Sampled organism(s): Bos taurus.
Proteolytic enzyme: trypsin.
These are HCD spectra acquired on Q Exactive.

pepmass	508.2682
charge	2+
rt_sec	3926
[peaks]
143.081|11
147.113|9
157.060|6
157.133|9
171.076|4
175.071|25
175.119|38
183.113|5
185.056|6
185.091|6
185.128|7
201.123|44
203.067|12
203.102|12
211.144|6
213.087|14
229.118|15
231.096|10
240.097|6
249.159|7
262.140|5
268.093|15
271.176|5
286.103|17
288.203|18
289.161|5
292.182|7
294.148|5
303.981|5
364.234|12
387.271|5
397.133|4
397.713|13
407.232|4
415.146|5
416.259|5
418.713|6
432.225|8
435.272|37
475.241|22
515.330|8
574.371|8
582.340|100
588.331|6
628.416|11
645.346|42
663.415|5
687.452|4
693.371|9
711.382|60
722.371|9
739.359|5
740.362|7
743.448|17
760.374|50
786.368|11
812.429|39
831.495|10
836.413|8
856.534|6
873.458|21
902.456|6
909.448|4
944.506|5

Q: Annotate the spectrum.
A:
b2 143.081
y1 175.119
y2 289.161
y3 475.241
y4 588.331
y5 645.346
y6 760.374
y7 873.458

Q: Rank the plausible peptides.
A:
#1 AALDGLWNR [99%]